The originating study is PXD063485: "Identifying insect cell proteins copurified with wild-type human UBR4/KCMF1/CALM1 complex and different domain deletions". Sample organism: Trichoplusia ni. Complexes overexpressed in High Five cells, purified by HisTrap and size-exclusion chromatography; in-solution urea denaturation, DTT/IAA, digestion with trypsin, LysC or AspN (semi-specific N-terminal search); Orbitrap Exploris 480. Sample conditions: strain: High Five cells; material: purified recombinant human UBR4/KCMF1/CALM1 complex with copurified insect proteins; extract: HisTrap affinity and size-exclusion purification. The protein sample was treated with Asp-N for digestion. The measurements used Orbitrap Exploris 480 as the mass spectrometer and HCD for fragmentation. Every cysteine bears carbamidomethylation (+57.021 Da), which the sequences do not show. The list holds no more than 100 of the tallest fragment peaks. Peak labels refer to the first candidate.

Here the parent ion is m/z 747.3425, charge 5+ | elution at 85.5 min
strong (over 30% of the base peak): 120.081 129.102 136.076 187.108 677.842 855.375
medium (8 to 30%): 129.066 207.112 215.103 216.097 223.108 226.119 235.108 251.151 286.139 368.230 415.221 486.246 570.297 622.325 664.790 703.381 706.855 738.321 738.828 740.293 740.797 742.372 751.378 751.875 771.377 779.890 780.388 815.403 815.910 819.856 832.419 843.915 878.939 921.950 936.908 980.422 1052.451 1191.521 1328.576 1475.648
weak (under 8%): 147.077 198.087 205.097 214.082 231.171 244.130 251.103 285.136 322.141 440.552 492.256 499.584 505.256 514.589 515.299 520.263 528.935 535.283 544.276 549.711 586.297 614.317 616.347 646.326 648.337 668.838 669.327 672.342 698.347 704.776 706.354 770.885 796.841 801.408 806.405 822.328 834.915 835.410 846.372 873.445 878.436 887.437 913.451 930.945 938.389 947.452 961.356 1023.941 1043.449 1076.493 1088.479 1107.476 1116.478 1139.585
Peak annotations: y2 at 231.171 | y3 at 368.230 | y4 at 515.299 | y5 at 616.347 | y6 at 703.381 | y7 at 832.419 | y8 at 947.452 | y9 at 1076.493 | y10 at 1191.521 | y11 at 1328.576 | y11 2+ at 664.790 | y12 at 1475.648 | y12 2+ at 738.321 | y13 2+ at 819.856 | y14 2+ at 855.375 | y15 2+ at 936.908 | y16 2+ at 980.422 | y17 2+ at 1023.941 | y18 2+ at 1052.451 | y20 2+ at 1116.478 | b2 at 244.130 | b4 at 535.283 | b9 at 1139.585 | b9 2+ at 570.297 | b11 2+ at 677.842 | b12 2+ at 751.378 | b13 2+ at 779.890 | b13 3+ at 520.263 | b14 2+ at 815.403 | b15 2+ at 843.915 | b16 2+ at 887.437 | b17 2+ at 930.945 | y14-H2O 2+ at 846.372 | y18-H2O 2+ at 1043.449 | y20-H2O 2+ at 1107.476 | b2-H2O at 226.119 | b5-NH3 at 646.326 | b11-H2O 2+ at 668.838 | b11-NH3 2+ at 669.327 | b12-H2O 2+ at 742.372 | b13-H2O 2+ at 770.885 | b13-NH3 2+ at 771.377 | b14-H2O 2+ at 806.405 | b15-H2O 2+ at 834.915 | b15-NH3 2+ at 835.410 | b16-H2O 2+ at 878.436 | b17-H2O 2+ at 921.950 | internal GA at 129.066 | internal SQ-H2O at 198.087 | internal FG at 205.097 | internal YA-CO at 207.112 | internal SQ at 216.097 | internal SY-CO at 223.108 | internal YA at 235.108 | internal SY at 251.103 | internal HL at 251.151 | internal FH at 285.136 | internal YAS at 322.141 | immonium F at 120.081 | immonium Y at 136.076 | y12 2+ M+1 at 738.828 | b12 2+ M+1 at 751.875 | b13 2+ M+1 at 780.388 | b14 2+ M+1 at 815.910 | b16-H2O 2+ M+1 at 878.939
First choice: DKKYQNKYASQFGAGSSYAYFHDEDESTFHLV, 98%
Modifications: none | Formula: C169H234N42O55 | Error: -1.2 ppm | Share of listed intensity explained: 74% | Backbone bonds with an ion: 23 of 31 | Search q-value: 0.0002 | From protein: Eukaryotic translation initiation factor 3 subunit D (LOC113492047, A0A7E5VA16) | Position in protein: 60-91 | Protein's organism: Trichoplusia ni | Precursor neutral mass: 3731.676 Da